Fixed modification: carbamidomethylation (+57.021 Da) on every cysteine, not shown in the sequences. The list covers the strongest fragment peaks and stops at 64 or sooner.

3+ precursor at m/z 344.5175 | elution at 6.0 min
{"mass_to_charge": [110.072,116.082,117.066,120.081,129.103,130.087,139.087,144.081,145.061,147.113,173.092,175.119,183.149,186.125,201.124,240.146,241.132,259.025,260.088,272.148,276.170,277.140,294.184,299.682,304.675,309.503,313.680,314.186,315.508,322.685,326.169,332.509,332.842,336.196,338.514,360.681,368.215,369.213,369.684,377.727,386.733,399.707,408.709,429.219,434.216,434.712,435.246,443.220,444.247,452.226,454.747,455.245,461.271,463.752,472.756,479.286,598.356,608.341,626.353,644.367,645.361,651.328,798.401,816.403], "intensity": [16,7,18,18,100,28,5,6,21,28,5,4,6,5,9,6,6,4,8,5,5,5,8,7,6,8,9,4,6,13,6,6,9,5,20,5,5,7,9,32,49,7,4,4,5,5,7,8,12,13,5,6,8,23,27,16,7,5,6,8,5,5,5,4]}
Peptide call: SGDHRGKFK, 98%
Modifications: none; Molecular formula: C44H70N16O13; Intensity explained: 62%; Bonds covered: 5 of 8; From protein: Phosphatidylethanolamine-binding protein 1 (PEBP1, P30086); Residues: 142-150; Measured neutral mass: 1030.531 Da; Order not fixed by the main ion series: H4-K7
Fragment annotation:
H immonium	110.072
a2	117.066
F immonium	120.081
y1-H2O	129.103
y1-NH3	130.087
b2	145.061
y1	147.113
internal GK	186.125
b3	260.088
y2-H2O	276.170
y2	294.184
y8+++	315.508
p-H2O+++	338.514
b7-H2O++	360.681
b7++	369.684
y6++	386.733
b8-H2O++	434.216
b8-NH3++	434.712
y7-H2O++	435.246
b8++	443.220
y7++	444.247
y8-H2O++	463.752
y8++	472.756
internal HRGK	479.286

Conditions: The sample is from Homo sapiens. The sample: method: Q Exactive, LC-MS/MS. The digest was prepared with trypsin. Precursors were fragmented using HCD.